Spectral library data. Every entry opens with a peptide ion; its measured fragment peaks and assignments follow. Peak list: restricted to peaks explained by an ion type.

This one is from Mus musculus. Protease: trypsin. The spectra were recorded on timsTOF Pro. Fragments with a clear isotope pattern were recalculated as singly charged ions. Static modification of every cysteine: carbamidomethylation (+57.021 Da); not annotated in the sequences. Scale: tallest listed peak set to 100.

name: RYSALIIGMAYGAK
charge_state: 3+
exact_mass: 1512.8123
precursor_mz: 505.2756
mz: [275.173, 349.169, 352.704, 438.232, 478.239, 509.271, 563.329, 591.324, 640.310, 676.411, 697.330, 704.406, 810.416, 817.498, 874.513, 923.504, 924.502]
intensity: [1, 1, 1, 5, 8, 10, 5, 68, 11, 13, 100, 99, 42, 4, 8, 3, 3]
annotation: ["y3", "y7++", "b6++", "y4", "b4", "y5", "a5", "b5", "y6", "a6", "y7", "b6", "y8", "b7", "b8", "y9", "y9 M+1"]
Est. probability: 0.99